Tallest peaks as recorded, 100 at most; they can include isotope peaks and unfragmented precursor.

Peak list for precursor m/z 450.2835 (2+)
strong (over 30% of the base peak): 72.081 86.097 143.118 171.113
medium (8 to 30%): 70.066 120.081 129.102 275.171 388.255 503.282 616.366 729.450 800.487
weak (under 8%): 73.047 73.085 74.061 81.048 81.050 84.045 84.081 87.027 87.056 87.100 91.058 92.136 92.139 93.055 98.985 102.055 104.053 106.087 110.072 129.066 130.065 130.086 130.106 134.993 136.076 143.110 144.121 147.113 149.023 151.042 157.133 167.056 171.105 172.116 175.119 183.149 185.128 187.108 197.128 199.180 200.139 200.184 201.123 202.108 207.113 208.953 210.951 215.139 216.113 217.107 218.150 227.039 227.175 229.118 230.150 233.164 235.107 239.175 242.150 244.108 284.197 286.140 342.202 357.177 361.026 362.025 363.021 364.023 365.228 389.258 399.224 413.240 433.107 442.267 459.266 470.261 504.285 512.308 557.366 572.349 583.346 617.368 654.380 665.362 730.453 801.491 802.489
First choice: VALLDLGAK
How sure: 99%
Competing matches: none found
Molecular formula: C41H74N10O12; Precursor mass error: +4.1 ppm; Intensity explained: 83%; Cleavages seen: 8 of 8; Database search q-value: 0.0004; Protein match: Carbamoyl phosphate synthase small chain (carA, C7G588); Precursor neutral mass: 898.552 Da; Residues the ladder does not order: none
Identified fragments: 72.08 V immonium, 86.10 L/I immonium, 143.12 a2+, 171.11 b2+, 729.45 y7+, 388.26 y4+, 616.37 y6+, 503.28 y5+, 800.49 y8+, 129.10 y1-H2O+, 275.17 y3+, 730.45 y7+ isotope, 199.18 int(LL-CO), 147.11 y1+, 84.08 K-NH3 immonium, 617.37 y6+ isotope, 801.49 y8+ isotope, 157.13 int(AL-CO), 218.15 y2+, 342.20 int(LLD), 87.10 L/I immonium isotope, 73.09 V immonium isotope, 172.12 b2+ isotope, 144.12 a2+ isotope, 284.20 b3+, 185.13 int(AL), 227.18 int(LL), 389.26 y4+ isotope, 504.29 y5+ isotope, 130.09 y1-NH3+, 357.18 int(DLGA), 286.14 int(DLG), 365.23 y7++, 242.15 int(LGA), 229.12 int(LD), 130.11 y1-H2O+ isotope, 399.22 int(LDLG), 413.24 int(ALLD), 802.49 y8+ 2nd isotope, 201.12 y2-NH3+, 512.31 b5+, 200.18 int(LL-CO) isotope, 200.14 y2-H2O+, 129.07 int(GA)

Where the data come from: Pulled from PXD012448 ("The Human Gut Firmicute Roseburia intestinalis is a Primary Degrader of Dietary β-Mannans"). Origin (species): Roseburia intestinalis L1-82. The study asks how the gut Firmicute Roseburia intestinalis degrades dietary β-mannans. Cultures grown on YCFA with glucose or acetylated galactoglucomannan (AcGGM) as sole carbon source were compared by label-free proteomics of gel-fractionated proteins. The digestion used trypsin. Data were collected with HCD fragmentation on Q Exactive.